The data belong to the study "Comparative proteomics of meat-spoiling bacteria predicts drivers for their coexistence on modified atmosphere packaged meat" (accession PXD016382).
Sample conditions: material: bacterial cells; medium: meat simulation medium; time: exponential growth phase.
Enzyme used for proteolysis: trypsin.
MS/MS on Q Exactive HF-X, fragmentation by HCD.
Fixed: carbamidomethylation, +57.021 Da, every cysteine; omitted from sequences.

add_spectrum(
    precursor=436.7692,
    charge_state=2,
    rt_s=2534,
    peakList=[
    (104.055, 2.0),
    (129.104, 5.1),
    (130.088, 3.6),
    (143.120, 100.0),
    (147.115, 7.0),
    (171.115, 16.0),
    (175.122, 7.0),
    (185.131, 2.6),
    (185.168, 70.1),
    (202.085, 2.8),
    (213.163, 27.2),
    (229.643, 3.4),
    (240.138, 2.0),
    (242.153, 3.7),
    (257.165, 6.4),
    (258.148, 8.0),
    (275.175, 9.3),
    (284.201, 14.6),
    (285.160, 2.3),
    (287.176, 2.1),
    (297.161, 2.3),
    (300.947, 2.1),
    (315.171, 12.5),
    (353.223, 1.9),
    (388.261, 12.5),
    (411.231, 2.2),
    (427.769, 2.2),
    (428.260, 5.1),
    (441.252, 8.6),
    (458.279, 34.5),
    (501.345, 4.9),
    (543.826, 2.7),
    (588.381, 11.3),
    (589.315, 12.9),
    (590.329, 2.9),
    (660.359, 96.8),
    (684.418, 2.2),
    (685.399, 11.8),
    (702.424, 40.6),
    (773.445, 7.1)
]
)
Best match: GINSLLQK (99%)
Mods: none; Elemental formula: C38H69N11O12; Mass error: +12.7 ppm; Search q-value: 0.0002; From protein: Global transcriptional regulator CodY (codY, A0A1D2KW56); Neutral mass: 871.524 Da; Residues the ladder does not order: G1-I2
Fragment annotation: [(147.115, "y1"), (275.175, "y2"), (388.261, "y3"), (501.345, "y4"), (588.381, "y5"), (702.424, "y6"), (171.115, "b2"), (285.160, "b3"), (129.104, "y1-H2O"), (130.088, "y1-NH3"), (258.148, "y2-NH3"), (684.418, "y6-H2O"), (685.399, "y6-NH3"), (143.120, "a2"), (257.165, "a3"), (427.769, "parent-H2O(2+)"), (428.260, "parent-NH3(2+)"), (202.085, "internal-NS"), (242.153, "internal-LQ"), (297.161, "internal-INS-H2O"), (315.171, "internal-INS")]